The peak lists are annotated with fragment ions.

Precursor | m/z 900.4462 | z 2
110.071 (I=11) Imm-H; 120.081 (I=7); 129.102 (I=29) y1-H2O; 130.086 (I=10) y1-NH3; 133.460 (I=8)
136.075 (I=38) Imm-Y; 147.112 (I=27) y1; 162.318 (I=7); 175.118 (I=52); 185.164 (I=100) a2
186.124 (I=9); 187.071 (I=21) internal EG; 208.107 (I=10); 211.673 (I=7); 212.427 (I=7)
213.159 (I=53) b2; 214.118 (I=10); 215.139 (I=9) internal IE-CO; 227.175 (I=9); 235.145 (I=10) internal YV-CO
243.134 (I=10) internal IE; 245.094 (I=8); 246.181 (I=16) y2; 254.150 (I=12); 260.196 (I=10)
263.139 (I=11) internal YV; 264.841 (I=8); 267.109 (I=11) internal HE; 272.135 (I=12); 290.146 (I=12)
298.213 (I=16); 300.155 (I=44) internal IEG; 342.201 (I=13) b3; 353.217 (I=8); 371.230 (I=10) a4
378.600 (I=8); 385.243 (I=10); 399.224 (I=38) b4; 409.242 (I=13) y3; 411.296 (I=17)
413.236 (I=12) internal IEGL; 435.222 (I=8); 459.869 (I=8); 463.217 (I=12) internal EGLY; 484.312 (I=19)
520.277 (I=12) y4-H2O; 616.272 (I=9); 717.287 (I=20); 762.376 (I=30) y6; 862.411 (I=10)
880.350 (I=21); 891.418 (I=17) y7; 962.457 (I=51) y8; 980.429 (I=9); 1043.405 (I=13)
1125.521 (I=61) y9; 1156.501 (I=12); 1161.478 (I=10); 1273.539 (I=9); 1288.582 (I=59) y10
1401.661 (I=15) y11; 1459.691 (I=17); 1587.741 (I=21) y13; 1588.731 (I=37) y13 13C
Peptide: VIEGLYYAESHEYVK
ID confidence: 0.99
Mods: none
Molecular formula: C84H122N18O26
Matched intensity: 66%
Bond coverage: 11 of 14
Protein: Glycine cleavage system H protein (gcvH, A0A0H5B6Z5)
Protein positions: 4-18
Neutral mass: 1798.878 Da
Residues whose order the peaks leave open: V1-I2, S10-E12

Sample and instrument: organism=Prevotella intermedia ATCC 25611 = DSM 20706. Conditions of this sample: strain: ATCC 25611; medium: brain-heart infusion and tryptic soy broth with hemin, vitamin K and cysteine; time: 24 h growth. Digestion enzyme: trypsin. Spectra from Orbitrap Fusion Lumos.